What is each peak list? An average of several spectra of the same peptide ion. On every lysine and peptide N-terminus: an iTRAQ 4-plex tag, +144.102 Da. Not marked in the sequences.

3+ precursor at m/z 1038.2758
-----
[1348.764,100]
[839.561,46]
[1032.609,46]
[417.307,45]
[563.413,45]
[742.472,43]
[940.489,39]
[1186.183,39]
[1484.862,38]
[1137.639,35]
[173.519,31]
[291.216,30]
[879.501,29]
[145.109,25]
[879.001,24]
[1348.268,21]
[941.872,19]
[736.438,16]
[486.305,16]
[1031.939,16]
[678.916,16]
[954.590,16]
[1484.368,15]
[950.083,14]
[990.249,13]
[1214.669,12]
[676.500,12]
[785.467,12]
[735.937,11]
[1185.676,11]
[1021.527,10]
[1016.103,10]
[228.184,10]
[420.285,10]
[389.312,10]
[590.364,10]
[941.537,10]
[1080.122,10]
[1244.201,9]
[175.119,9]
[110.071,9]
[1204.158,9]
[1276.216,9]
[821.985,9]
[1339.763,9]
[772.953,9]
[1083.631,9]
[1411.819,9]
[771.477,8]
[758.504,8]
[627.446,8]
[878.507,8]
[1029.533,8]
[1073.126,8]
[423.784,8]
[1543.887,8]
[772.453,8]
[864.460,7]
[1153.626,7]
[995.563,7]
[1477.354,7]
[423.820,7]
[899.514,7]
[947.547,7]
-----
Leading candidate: KPLDNIKDNVGKMEDYIKK (secure)
Monoisotopic mass: 3111.8057 Da
Explained intensity: 63%
Cleavages seen: 13 of 18
Taxon: Plasmodium falciparum
Matched peaks: whole tag at 145.109, y1 at 291.216, a1 at 389.312, b1 at 417.307, y4++ at 420.285, y2 at 563.413, b3 at 627.446, y3 at 676.500, b8++ at 678.916, b9++ at 735.937, b9++ isotope at 736.438, b4 at 742.472, y9++ at 772.453, y9++ isotope at 772.953, b10++ at 785.467, y10++ at 821.985, y4 at 839.561, y11++ at 879.001, y11++ isotope at 879.501, y18+++ at 899.514, b12++ at 950.083, y5 at 954.590, p-NH3+++ at 1032.609, b14++ at 1080.122, y6 at 1083.631, b15++ at 1137.639, y15++ at 1186.183, y7 at 1214.669, y18++ at 1348.764, b18++ at 1411.819, y9 at 1543.887

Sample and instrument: The sample comes from Plasmodium falciparum. The data were collected using HCD fragmentation.